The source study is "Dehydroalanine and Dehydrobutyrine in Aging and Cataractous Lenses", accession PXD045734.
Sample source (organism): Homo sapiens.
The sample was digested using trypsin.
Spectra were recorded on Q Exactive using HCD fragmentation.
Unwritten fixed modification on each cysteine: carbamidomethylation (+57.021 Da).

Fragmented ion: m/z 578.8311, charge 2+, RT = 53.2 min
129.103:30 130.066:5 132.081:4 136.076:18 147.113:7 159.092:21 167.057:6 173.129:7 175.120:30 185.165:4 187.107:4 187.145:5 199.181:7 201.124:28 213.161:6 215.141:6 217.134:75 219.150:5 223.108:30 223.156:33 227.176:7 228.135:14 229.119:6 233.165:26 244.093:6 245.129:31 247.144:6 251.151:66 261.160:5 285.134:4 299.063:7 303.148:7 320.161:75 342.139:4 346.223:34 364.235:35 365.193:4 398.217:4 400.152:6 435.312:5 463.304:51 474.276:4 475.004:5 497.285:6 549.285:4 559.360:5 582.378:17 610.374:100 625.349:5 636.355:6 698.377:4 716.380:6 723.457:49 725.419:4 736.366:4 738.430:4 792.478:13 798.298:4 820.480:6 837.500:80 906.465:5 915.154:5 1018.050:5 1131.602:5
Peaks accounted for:
y2 +FG	223.108
y3 +P	320.161
b2 +HL	251.151
b3 +L	364.235
b4 +V	463.304
b5 +F	610.374
b6 +I	723.457
b7 +N	837.500
b3-H2O	346.223
b7-NH3	820.480
a2	223.156
a5	582.378
internal LV-CO	185.165
internal LL-CO	199.181
internal LV	213.161
internal PF-CO	217.134
internal VF-CO	219.150
internal LL	227.176
internal IN	228.135
internal FI-CO	233.165
internal PF	245.129
internal VF	247.144
internal FI	261.160
internal VFIN	474.276
Top candidate: HLLVFINPFG - 99%
Elemental formula: C58H85N13O12
Precursor error: +3.1 ppm
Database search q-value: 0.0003
Protein match: Ceramide kinase (CERK, Q8TCT0)
Protein positions: 132-141
Organism: Homo sapiens
Observed mass: 1155.648 Da
Cleavage: one end was not made by the enzyme
Order not fixed by the main ion series: H1-L2, F9-G10